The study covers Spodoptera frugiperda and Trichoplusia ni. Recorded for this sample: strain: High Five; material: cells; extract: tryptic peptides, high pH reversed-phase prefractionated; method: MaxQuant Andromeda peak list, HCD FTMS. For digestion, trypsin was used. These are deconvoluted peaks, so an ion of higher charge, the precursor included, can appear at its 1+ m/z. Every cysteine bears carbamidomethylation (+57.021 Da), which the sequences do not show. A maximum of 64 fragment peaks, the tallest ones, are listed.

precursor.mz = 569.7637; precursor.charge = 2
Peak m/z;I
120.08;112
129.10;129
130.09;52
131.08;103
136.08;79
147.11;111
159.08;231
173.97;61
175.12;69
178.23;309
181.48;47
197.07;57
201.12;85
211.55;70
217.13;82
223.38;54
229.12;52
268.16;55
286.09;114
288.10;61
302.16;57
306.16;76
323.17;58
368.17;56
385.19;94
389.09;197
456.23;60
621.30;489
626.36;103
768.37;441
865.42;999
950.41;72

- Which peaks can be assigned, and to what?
  175.12 y1 +R, 306.16 y2 +M, 621.30 y5 +SVE, 768.37 y6 +F, 865.42 y7 +P, 159.08 b2 +SA, 131.08 a2, 201.12 internal VE-CO, 229.12 internal VE, 120.08 imm F

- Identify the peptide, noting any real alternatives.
  #1 SADPFSVEMR: 0.99

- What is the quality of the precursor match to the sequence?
  Calculated m/z: 569.7635; error: +0.3 ppm.

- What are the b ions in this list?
  b2.

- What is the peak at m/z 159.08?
  Peak at m/z 159.08, assigned b2: the first 2 residues (SA), charge 1+.